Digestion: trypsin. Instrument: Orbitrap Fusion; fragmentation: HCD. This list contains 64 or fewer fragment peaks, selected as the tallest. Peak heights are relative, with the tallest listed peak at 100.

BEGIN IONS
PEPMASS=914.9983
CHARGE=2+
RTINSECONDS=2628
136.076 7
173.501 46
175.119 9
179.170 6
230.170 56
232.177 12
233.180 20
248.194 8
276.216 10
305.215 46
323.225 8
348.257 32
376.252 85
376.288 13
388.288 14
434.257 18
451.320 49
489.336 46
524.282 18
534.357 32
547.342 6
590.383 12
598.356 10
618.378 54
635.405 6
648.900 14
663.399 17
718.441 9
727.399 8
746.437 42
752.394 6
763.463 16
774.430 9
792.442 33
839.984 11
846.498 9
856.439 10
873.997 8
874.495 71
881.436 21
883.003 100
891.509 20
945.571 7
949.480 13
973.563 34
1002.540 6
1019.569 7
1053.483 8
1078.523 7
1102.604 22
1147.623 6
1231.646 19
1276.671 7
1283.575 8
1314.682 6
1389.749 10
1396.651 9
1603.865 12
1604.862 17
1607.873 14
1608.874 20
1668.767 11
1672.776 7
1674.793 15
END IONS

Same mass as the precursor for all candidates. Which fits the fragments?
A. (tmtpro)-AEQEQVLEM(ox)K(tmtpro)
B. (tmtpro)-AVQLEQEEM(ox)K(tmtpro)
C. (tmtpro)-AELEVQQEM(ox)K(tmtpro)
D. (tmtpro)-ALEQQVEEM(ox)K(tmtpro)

It is D, (tmtpro)-ALEQQVEEM(ox)K(tmtpro). Number of matched b and y ions: 6 for A, 8 for B, 8 for C and 12 for D.

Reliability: 0.99
Peak identities: 305.215 (whole tag), 348.257 (a1), 376.252 (b1), 451.320 (y1), 489.336 (b2), 534.357 (y2-CH4SO), 590.383 (a3), 598.356 (y2), 618.378 (b3), 663.399 (y3-CH4SO), 718.441 (a4), 727.399 (y3), 746.437 (b4), 792.442 (y4-CH4SO), 846.498 (a5), 856.439 (y4), 874.495 (b5), 883.003 (precursor-CH4SO^2), 891.509 (y5-CH4SO), 945.571 (a6), 973.563 (b6), 1019.569 (y6-CH4SO), 1102.604 (b7), 1147.623 (y7-CH4SO), 1231.646 (b8), 1276.671 (y8-CH4SO), 1314.682 (b9-CH4SO), 1389.749 (y9-CH4SO)